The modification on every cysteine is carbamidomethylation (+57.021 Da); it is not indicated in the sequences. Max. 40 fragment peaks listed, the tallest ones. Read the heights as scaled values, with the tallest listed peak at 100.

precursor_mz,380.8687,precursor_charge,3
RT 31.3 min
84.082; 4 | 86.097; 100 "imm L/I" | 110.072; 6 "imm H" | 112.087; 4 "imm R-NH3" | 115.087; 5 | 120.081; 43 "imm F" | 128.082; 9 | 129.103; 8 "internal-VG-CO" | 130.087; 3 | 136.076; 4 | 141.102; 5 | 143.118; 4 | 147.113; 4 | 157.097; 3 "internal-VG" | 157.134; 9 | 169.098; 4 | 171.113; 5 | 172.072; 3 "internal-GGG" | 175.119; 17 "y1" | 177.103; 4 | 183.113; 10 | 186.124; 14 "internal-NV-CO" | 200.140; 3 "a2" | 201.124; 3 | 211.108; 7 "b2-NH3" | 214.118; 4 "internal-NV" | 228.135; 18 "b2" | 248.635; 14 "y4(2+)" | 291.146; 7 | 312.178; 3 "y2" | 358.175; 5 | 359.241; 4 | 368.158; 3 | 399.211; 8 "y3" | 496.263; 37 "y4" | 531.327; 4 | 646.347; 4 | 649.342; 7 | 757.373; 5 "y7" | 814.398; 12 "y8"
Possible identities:
#1 LNVGGGFPSHR (very high)
Mass error: +0.6 ppm | Matched intensity: 74% | Bonds covered: 7 of 10 | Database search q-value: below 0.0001 | Organism: Paracoccus denitrificans | Precursor neutral mass: 1139.584 Da

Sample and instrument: The material is from Paracoccus denitrificans PD1222. Recorded for this sample: strain: PD1222; material: cells; time: mid-exponential phase; extract: SDS lysate, tryptic peptides (SP3). The enzyme used for digestion was trypsin. MS instrument: Q Exactive.